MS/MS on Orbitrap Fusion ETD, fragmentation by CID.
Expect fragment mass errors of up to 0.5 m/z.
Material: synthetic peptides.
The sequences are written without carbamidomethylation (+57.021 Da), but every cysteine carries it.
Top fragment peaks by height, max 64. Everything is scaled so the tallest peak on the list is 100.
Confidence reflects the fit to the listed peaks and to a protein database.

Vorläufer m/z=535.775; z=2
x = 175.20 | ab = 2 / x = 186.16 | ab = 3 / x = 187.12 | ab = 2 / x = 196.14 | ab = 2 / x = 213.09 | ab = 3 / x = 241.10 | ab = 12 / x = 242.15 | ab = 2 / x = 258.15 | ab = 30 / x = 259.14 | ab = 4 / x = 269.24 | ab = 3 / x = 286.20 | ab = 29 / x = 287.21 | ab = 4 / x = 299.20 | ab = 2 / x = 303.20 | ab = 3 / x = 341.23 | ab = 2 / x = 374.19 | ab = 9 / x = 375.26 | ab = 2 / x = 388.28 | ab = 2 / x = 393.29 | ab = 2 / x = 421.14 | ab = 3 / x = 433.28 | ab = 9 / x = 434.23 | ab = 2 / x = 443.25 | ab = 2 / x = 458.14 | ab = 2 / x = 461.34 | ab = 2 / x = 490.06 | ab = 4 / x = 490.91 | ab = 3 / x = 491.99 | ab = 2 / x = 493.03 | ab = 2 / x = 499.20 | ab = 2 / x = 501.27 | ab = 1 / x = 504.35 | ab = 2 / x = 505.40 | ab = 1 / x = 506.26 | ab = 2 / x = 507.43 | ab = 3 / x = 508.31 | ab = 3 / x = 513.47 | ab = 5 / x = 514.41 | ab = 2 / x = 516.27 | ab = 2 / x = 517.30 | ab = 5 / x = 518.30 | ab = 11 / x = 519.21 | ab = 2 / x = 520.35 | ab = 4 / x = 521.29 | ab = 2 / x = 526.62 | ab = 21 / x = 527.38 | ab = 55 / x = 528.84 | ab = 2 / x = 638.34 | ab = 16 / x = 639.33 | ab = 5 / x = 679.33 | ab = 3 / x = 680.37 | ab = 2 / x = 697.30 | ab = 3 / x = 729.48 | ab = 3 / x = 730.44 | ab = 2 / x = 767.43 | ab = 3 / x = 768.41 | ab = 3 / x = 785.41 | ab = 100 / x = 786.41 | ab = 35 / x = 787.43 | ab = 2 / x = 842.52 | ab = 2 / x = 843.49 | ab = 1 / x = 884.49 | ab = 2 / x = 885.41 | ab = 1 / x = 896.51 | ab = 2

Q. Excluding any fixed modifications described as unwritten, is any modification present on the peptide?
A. Negative.

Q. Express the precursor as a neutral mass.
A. Subtract 1.00728 from the m/z and multiply the result by 2: 1069.535 Da.

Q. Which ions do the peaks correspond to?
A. y_6 (785.41); y_6 isotope (786.41); a_2 (258.15); b_2 (286.20); parent-H2O++ (526.62); y_5 (638.34); y_3 (374.19); b_3 (433.28); y_5 isotope (639.33); y_4-NH3 (520.35); b_5-H2O (679.33); y_2 (303.20); b_5 (697.30); y_6-H2O (767.43); b_4-H2O (516.27); y_7 (884.49); y_6++ (393.29); a_4 (506.26); b_3 isotope (434.23); b_5-H2O isotope (680.37); y_3 isotope (375.26); y_7 isotope (885.41)

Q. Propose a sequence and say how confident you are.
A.
  WVFTYAQR (prob. 0.99)

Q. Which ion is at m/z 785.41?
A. m/z 785.41 is assigned as y_6, that is, the last 6 residues (FTYAQR), charge 1+.

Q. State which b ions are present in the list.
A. b2, b3 and b5.